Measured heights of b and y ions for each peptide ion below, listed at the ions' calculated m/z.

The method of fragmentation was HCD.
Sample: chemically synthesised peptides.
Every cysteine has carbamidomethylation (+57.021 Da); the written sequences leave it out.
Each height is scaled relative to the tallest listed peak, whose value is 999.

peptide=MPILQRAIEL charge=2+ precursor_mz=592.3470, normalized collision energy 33
{132.102, 90} <y1>
{229.101, 110} <b2>
{261.145, 30} <y2>
{342.185, 290} <b3>
{370.218, 20} <b6++>
{405.736, 80} <b7++>
{455.269, 50} <b4>
{462.278, 30} <b8++>
{526.827, 280} <y9++>
{601.367, 100} <y5>
{729.425, 380} <y6>
{739.428, 30} <b6>
{810.465, 90} <b7>
{842.509, 999} <y7>
{923.549, 120} <b8>
{955.594, 599} <y8>
{1052.646, 599} <y9>

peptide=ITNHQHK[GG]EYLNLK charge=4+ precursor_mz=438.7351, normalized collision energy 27
{147.113, 150} <y1>
{215.139, 30} <b2>
{260.197, 90} <y2>
{368.184, 20} <b8+++>
{374.240, 80} <y3>
{475.253, 100} <y10+++>
{487.252, 20} <b7++>
{487.324, 70} <y4>
{498.248, 20} <b11+++>
{511.287, 70} <y7++>
{513.267, 160} <y11+++>
{535.943, 40} <b12+++>
{546.950, 999} <y12+++>
{551.773, 20} <b8++>
{579.817, 60} <y8++>
{633.305, 60} <b9++>
{650.387, 100} <y5>
{712.376, 180} <y10++>
{746.868, 70} <b11++>
{779.430, 80} <y6>
{1021.568, 40} <y7>

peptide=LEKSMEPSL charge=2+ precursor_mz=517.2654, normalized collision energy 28
{132.102, 320} <y1>
{219.134, 250} <y2>
{243.134, 300} <b2>
{316.187, 999} <y3>
{359.676, 30} <b6++>
{371.229, 40} <b3>
{408.202, 280} <b7++>
{445.229, 50} <y4>
{451.718, 150} <b8++>
{458.261, 30} <b4>
{589.301, 110} <b5>
{718.344, 869} <b6>
{791.397, 649} <y7>
{815.397, 50} <b7>
{902.429, 430} <b8>
{920.439, 340} <y8>

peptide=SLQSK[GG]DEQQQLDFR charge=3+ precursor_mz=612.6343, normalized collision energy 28
{175.119, 110} <y1>
{201.123, 609} <b2>
{322.187, 999} <y2>
{329.182, 140} <b3>
{339.682, 30} <y5++>
{416.214, 50} <b4>
{437.214, 549} <y3>
{550.298, 609} <y4>
{579.773, 40} <b9++>
{643.802, 60} <b10++>
{658.352, 50} <b5>
{678.357, 749} <y5>
{710.844, 210} <y10++>
{754.360, 729} <y11++>
{773.379, 70} <b6>
{806.416, 519} <y6>
{818.390, 320} <y12++>
{902.421, 90} <b7>
{934.474, 180} <y7>
{1030.480, 60} <b8>
{1063.517, 120} <y8>
{1158.539, 50} <b9>
{1178.544, 220} <y9>

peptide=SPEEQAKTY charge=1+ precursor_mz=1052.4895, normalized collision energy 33
{185.092, 210} <b2>
{283.129, 80} <y2>
{314.135, 350} <b3>
{411.224, 350} <y3>
{443.177, 569} <b4>
{482.261, 200} <y4>
{571.236, 869} <b5>
{610.320, 110} <y5>
{642.273, 999} <b6>
{739.362, 130} <y6>
{770.368, 440} <b7>
{868.405, 70} <y7>
{871.416, 619} <b8>
{965.457, 70} <y8>